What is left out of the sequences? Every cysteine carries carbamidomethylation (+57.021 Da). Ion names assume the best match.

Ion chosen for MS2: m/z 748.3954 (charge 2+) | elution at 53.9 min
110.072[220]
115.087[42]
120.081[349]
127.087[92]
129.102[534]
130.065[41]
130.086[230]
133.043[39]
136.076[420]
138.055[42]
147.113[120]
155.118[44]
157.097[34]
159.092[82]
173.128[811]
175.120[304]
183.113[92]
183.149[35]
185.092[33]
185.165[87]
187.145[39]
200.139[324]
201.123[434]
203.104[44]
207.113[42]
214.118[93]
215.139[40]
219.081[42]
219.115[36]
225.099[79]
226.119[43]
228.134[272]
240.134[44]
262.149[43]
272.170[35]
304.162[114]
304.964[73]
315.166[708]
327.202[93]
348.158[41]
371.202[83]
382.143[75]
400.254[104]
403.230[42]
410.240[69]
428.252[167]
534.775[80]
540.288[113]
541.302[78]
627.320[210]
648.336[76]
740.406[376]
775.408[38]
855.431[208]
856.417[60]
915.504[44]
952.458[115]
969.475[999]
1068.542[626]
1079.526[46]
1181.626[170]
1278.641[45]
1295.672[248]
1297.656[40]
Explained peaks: 175.120 y1 +R, 304.162 y2 +E, 403.230 y3 +V, 540.288 y4 +H, 627.320 y5 +S, 740.406 y6 +L, 855.431 y7 +D, 969.475 y8 +N, 1068.542 y9 +V, 534.775 y9²⁺, 1181.626 y10 +L, 1295.672 y11 +N, 648.336 y11²⁺, 201.123 b2 +TV, 315.166 b3 +N, 428.252 b4 +L, 1278.641 y11-NH3, 183.113 b2-H2O, 410.240 b4-H2O, 173.128 a2, 400.254 a4, 200.139 internal NL-CO, 214.118 internal VN, 225.099 internal SH, 228.134 internal NL, 327.202 internal VNL, 110.072 H immonium
Interpretation: TVNLVNDLSHVER
Reliability: 99%
Competing matches: none
Modified residues: none
Molecular formula: C63H106N20O22
Intensity explained: 68%
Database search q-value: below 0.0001
Source protein: Eukaryotic translation initiation factor 3 subunit F (DPMN_113388, A0A9D4KHF3)
Position in protein: 177-189
Taxon: Dreissena polymorpha

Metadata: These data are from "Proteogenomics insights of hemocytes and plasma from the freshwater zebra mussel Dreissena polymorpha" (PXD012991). The sample was obtained from Dreissena polymorpha. Protease for the digest: trypsin. The measurements were made on Q Exactive.